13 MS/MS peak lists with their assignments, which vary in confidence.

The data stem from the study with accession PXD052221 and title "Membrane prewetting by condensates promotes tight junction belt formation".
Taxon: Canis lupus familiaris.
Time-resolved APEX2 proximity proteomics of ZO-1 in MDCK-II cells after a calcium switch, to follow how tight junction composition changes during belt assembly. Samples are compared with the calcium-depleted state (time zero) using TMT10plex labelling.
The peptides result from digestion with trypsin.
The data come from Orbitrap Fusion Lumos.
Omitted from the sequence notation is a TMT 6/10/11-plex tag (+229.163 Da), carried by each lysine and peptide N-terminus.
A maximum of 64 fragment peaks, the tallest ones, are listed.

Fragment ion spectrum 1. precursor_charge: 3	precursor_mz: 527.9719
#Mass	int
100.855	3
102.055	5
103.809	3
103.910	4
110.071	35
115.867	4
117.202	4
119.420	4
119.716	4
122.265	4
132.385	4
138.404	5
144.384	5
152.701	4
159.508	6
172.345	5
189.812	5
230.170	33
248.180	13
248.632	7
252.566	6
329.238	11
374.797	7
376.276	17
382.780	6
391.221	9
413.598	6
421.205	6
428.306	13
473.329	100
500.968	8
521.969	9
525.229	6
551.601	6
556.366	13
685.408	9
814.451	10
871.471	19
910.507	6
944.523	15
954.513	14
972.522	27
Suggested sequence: VVQEQ(deam)GTHPK [0.99]
Mods: deamidation on Q5
Assignments: y2+ = 473.329, Imm-H = 110.071, cleaved tag = 230.170, b7+ = 972.522, b6+ = 871.471, y1+ = 376.276, a7+ = 944.523, b7-H2O+ = 954.513, b2+ = 428.306, b3+ = 556.366, b1+ = 329.238, b5+ = 814.451, p-H2O+++ = 521.969, b4+ = 685.408, Imm-E = 102.055

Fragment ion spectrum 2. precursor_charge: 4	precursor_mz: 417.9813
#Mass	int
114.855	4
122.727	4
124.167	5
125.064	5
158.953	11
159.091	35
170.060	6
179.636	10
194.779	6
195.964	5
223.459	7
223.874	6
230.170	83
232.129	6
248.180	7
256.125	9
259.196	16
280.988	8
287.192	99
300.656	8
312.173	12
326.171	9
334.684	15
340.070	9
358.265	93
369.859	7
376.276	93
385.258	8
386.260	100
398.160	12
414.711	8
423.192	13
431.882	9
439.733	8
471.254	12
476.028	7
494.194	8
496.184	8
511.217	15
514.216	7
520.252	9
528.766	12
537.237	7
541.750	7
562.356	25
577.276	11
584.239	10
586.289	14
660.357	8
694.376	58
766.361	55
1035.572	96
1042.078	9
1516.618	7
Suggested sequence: GVINDILDWK, carrying a calcium ion in place of two protons (+37.947 Da) at an undetermined site [0.90]
Assignments: b2+ = 386.260, b1+ = 287.192, y1+ = 376.276, a2+ = 358.265, cleaved tag = 230.170, Imm-W = 159.091, y2+ = 562.356, a1+ = 259.196, y5++ = 471.254, y6++ = 528.766, y7-NH3++ = 577.276, y6-NH3++ = 520.252, y4++ = 414.711

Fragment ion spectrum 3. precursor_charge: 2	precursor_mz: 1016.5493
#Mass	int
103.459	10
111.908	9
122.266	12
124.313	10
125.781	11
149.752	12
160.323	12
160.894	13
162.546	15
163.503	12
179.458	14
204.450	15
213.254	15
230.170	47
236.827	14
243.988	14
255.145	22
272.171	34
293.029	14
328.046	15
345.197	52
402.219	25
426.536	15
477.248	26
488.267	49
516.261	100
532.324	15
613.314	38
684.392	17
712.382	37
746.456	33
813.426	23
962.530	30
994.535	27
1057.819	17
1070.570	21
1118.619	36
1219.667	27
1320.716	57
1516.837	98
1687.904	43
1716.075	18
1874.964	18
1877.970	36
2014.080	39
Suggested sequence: N(deam)GNPVTTGVSETIFLPR [0.99]
Mods: deamidation on N1
Assignments: b3+ = 516.261, y14+ = 1516.837, y12+ = 1320.716, b1+ = 345.197, a3+ = 488.267, cleaved tag = 230.170, y16+ = 1687.904, b4+ = 613.314, b5+ = 712.382, y10+ = 1118.619, y2+ = 272.171, y6+ = 746.456, y8+ = 962.530, y11+ = 1219.667, b2+ = 402.219, b6+ = 813.426, y2-NH3+ = 255.145, b9+ = 1070.570, a5+ = 684.392, y4+ = 532.324

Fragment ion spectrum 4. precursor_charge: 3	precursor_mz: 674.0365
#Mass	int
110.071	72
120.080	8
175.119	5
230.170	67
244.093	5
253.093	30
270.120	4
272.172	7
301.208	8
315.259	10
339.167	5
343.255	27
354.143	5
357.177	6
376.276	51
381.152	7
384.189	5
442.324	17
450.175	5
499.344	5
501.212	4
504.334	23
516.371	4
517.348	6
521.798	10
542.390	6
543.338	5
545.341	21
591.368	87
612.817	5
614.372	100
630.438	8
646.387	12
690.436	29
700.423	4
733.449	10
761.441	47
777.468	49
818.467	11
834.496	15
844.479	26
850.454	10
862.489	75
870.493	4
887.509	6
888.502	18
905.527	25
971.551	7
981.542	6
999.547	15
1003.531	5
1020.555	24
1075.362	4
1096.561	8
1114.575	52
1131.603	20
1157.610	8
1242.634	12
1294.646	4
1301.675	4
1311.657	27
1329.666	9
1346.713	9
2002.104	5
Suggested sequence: LVGDFTHDQSVSQK as its M+1 isotope [0.99]
Mods: only the fixed ones
Assignments: b4+ = 614.372, y3+ = 591.368, b6+ = 862.489, Imm-H = 110.071, cleaved tag = 230.170, b8+ = 1114.575, y1+ = 376.276, y5+ = 777.468, b5+ = 761.441, int HD = 253.093, y4+ = 690.436, b10-H2O+ = 1311.657, b1+ = 343.255, b6-H2O+ = 844.479, y6+ = 905.527, y7+ = 1020.555, y2+ = 504.334, y6-NH3+ = 888.502, b2+ = 442.324, b7+ = 999.547, a6+ = 834.496, b9+ = 1242.634, a5+ = 733.449, a1+ = 315.259, b10+ = 1329.666, b8-H2O+ = 1096.561, y8+ = 1157.610, Imm-F = 120.080, a7+ = 971.551, int HDQ = 381.152, b7-H2O+ = 981.542, y6-H2O+ = 887.509, b3+ = 499.344, y7-NH3+ = 1003.531, int DQ = 244.093, int THD = 354.143, b9-H2O++ = 612.817, a10+ = 1301.675, int DFTH = 501.212

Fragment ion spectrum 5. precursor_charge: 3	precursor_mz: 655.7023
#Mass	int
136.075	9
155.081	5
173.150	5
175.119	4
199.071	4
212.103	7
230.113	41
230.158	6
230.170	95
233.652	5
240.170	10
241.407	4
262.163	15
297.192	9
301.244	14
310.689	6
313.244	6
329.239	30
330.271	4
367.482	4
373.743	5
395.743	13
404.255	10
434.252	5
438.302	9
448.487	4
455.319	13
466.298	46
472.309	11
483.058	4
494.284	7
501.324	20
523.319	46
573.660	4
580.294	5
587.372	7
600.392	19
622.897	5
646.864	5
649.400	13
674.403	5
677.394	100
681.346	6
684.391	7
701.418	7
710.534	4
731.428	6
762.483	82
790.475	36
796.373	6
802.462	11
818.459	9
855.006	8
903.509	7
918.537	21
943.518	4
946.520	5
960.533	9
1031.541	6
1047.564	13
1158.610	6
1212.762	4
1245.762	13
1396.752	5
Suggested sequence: VHGPGIQSGTTNKPN [0.99]
Mods: only the fixed ones
Assignments: b5+ = 677.394, cleaved tag = 230.170, a6+ = 762.483, b3+ = 523.319, b2+ = 466.298, y2+ = 230.113, b6+ = 790.475, b1+ = 329.239, b7+ = 918.537, b3++ = 262.163, a1+ = 301.244, a5+ = 649.400, y8+ = 1047.564, int KP = 455.319, b6++ = 395.743, int NK = 472.309, y5+ = 802.462, a2+ = 438.302, y7+ = 960.533, y2-H2O+ = 212.103, b8-H2O++ = 494.284, y3+ = 587.372, y4-NH3+ = 684.391, y4+ = 701.418, y6+ = 903.509, b4++ = 310.689, int GP = 155.081, b2++ = 233.652, int TTNK = 674.403

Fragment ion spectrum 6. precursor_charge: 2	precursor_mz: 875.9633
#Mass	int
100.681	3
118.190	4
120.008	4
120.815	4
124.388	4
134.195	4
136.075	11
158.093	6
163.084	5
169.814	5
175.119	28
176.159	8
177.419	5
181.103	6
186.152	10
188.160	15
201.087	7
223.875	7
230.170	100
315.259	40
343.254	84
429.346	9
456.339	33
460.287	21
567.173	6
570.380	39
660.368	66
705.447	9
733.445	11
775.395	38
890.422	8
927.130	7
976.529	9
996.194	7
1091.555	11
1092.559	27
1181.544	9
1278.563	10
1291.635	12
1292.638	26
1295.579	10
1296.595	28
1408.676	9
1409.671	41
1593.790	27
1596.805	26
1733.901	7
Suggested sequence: LINYQDDAELATR [0.99]
Mods: only the fixed ones
Assignments: cleaved tag = 230.170, b1+ = 343.254, y6+ = 660.368, a1+ = 315.259, b3+ = 570.380, y7+ = 775.395, b2+ = 456.339, y1+ = 175.119, y4+ = 460.287, b9+ = 1291.635, Imm-Y = 136.075, b4+ = 733.445, b7+ = 1091.555, y11+ = 1295.579, y11-NH3+ = 1278.563, b6+ = 976.529, a4+ = 705.447, y10+ = 1181.544, y12+ = 1408.676, y8+ = 890.422, int AE = 201.087, y1-NH3+ = 158.093

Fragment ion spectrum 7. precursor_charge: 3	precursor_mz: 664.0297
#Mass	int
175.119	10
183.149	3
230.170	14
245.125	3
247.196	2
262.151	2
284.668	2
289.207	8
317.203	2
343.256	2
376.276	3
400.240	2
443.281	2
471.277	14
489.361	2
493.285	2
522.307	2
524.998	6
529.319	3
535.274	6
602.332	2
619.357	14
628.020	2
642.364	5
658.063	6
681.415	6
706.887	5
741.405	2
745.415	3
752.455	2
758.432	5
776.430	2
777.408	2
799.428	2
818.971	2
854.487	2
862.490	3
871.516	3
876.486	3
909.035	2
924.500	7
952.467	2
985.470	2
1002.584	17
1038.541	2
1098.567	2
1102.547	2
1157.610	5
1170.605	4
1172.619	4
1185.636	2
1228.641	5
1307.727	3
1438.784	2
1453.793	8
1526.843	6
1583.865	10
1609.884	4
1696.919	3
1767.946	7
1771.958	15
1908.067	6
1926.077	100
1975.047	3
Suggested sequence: SM(ox)APIAGDNIRPFISR [0.99]
Mods: oxidation on M2
Assignments: y8+ = 1002.584, y5+ = 619.357, cleaved tag = 230.170, b3-CH4SO+ = 471.277, y1+ = 175.119, a1+ = 289.207, b8-CH4SO+ = 924.500, b3+ = 535.274, b5-CH4SO+ = 681.415, y14+ = 1526.843, y10-NH3+ = 1157.610, y6-NH3+ = 758.432, y11-NH3+ = 1228.641, y15-CH4SO+ = 1609.884, b11-CH4SO+ = 1307.727, b5+ = 745.415, y7-NH3+ = 871.516, y2-NH3+ = 245.125, b9-CH4SO+ = 1038.541, y5-NH3+ = 602.332, b9+ = 1102.547, b2-CH4SO+ = 400.240, b1+ = 317.203, b6-CH4SO+ = 752.455, b13-H2O++ = 799.428, y8-NH3++ = 493.285, y4+ = 522.307, y2+ = 262.151, y13-NH3+ = 1438.784

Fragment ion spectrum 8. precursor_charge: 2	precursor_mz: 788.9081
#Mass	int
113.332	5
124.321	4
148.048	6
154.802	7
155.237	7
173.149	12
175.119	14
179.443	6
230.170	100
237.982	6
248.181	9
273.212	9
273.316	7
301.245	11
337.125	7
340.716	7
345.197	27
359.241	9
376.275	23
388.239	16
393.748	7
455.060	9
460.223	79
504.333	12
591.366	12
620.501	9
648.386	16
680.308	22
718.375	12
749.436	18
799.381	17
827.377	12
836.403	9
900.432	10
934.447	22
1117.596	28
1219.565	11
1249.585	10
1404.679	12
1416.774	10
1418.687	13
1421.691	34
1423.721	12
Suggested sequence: DDYGFTGSQK as its M+1 isotope [0.99]
Mods: only the fixed ones
Assignments: cleaved tag = 230.170, b2+ = 460.223, b1+ = 345.197, y1+ = 376.275, b4+ = 680.308, y5+ = 749.436, a5+ = 799.381, y4+ = 648.386, b5+ = 827.377, y2+ = 504.333, y3+ = 591.366

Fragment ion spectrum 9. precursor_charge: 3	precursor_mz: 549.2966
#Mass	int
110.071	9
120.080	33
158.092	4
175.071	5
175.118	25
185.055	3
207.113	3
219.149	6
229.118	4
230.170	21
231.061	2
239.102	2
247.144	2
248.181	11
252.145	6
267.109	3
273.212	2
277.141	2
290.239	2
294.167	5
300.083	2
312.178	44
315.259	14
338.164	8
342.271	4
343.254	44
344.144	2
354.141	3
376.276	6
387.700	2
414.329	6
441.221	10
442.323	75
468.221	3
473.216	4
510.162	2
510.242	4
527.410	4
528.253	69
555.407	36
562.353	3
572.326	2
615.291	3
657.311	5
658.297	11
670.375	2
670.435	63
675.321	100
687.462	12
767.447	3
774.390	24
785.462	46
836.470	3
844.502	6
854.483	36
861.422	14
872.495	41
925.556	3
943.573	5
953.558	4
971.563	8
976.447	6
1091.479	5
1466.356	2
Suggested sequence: IVLDN(deam)SVFSEHR [0.99]
Mods: deamidation on N5
Assignments: y5+ = 675.321, b2+ = 442.323, y4+ = 528.253, b4+ = 670.435, b5+ = 785.462, y2+ = 312.178, b1+ = 343.254, b6+ = 872.495, b6-H2O+ = 854.483, b3+ = 555.407, Imm-F = 120.080, y1+ = 175.118, y6+ = 774.390, cleaved tag = 230.170, y7+ = 861.422, a1+ = 315.259, y5-NH3+ = 658.297, y3+ = 441.221, Imm-H = 110.071, b7+ = 971.563, y5++ = 338.164, y8+ = 976.447, int VF-CO = 219.149, a2+ = 414.329, a6+ = 844.502, y5-H2O+ = 657.311, y9+ = 1091.479, y2-H2O+ = 294.167, a7+ = 943.573, y1-NH3+ = 158.092, y4-H2O+ = 510.242, int LD = 229.118, a3+ = 527.410, b7-H2O+ = 953.558, b5-H2O+ = 767.447, int EH = 267.109, int SEH = 354.141, int LDN(deam) = 344.144, int VF = 247.144, y6++ = 387.700, int DN(deam) = 231.061

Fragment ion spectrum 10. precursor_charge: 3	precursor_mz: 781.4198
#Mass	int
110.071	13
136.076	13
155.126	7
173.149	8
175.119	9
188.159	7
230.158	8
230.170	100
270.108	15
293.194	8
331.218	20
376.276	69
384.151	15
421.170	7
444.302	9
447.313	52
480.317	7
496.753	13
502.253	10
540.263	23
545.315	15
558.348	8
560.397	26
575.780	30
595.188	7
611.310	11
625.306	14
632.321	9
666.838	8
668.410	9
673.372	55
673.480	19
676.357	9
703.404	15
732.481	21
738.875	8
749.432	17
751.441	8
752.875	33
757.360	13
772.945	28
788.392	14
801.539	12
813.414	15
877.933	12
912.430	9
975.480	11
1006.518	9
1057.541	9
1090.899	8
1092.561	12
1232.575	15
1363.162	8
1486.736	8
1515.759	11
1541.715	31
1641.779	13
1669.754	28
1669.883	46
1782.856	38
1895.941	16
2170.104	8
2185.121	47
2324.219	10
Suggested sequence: TLNDM(diox)RQEYEQLIAK [0.85]; else something unlisted [0.15]
Mods: dioxidation on M5
Assignments: cleaved tag = 230.170, y1+ = 376.276, b4+ = 673.372, y2+ = 447.313, y11+ = 1669.883, b12+ = 1782.856, b10+ = 1541.715, y3+ = 560.397, b1+ = 331.218, y4+ = 673.480, b13+ = 1895.941, b8-NH3+ = 1232.575, b8++ = 625.306, Imm-Y = 136.076, b6++ = 496.753, y5+ = 801.539, b6-NH3+ = 975.480, y14++ = 1006.518, b2+ = 444.302, b3+ = 558.348, int QEY = 421.170

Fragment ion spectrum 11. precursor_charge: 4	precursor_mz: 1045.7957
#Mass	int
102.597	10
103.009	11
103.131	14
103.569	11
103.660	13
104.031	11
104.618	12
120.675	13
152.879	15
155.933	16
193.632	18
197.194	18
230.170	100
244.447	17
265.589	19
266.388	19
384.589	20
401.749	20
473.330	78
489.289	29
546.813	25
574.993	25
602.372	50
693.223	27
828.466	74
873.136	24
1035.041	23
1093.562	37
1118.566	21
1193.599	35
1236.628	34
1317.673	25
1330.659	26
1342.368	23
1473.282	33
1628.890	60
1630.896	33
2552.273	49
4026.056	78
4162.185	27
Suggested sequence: SATLSSTESAASELQEEAKGN(deam)GEEQKPEEPK as its M+1 isotope [0.55]; else something unlisted [0.45]
Assignments: cleaved tag = 230.170, y2+ = 473.330, y5+ = 828.466, y10+ = 1628.890, b4+ = 602.372, b9+ = 1093.562, b3+ = 489.289

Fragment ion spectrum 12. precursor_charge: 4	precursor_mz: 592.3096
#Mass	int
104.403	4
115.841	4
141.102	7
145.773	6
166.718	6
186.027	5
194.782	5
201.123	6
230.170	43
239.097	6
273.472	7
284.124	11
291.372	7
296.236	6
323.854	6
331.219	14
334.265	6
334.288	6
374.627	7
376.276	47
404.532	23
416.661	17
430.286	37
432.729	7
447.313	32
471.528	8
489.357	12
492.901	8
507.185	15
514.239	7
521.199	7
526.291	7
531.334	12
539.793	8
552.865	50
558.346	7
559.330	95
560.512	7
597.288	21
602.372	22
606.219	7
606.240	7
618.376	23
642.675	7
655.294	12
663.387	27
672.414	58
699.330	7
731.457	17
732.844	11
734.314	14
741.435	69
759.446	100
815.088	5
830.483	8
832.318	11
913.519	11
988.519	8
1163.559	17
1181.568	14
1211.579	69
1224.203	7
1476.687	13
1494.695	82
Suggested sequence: TVELSIPADPANLDSEAK, carrying a calcium ion in place of two protons (+37.947 Da) at an undetermined site [0.90]
Assignments: b5+ = 759.446, b3+ = 559.330, y12+ = 1494.695, y9+ = 1211.579, b5-H2O+ = 741.435, b4+ = 672.414, y1+ = 376.276, cleaved tag = 230.170, b2+ = 430.286, y2+ = 447.313, y4+ = 663.387, y9-H2O++ = 597.288, b1+ = 331.219, y12-H2O+ = 1476.687, y10-NH3++ = 655.294, a3+ = 531.334, int PAD = 284.124, y11++ = 699.330, y3-H2O+ = 558.346, int LS = 201.123

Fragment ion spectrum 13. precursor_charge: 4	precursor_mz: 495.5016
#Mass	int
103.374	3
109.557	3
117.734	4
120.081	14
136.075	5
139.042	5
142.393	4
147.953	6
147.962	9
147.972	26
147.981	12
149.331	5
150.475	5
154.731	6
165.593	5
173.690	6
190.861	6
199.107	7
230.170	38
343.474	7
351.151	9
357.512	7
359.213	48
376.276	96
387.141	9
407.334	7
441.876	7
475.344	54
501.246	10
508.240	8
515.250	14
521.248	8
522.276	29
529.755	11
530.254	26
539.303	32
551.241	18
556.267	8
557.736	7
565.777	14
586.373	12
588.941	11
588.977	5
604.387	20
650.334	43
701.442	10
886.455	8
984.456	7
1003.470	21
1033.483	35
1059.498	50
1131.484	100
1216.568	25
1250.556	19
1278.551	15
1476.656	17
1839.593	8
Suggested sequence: EYQISAGDFPEVK with a calcium ion in place of two protons (+37.947 Da) (unlocalised) [0.90]
Assignments: b8+ = 1131.484, y1+ = 376.276, y2+ = 475.344, b1+ = 359.213, b3+ = 650.334, cleaved tag = 230.170, b2+ = 522.276, y9+ = 1216.568, y3+ = 604.387, a9+ = 1250.556, b9+ = 1278.551, Imm-F = 120.081, y3-H2O+ = 586.373, y7++ = 529.755, y4+ = 701.442, y6++ = 501.246, y8-H2O++ = 556.267, y6-NH3+ = 984.456, Imm-Y = 136.075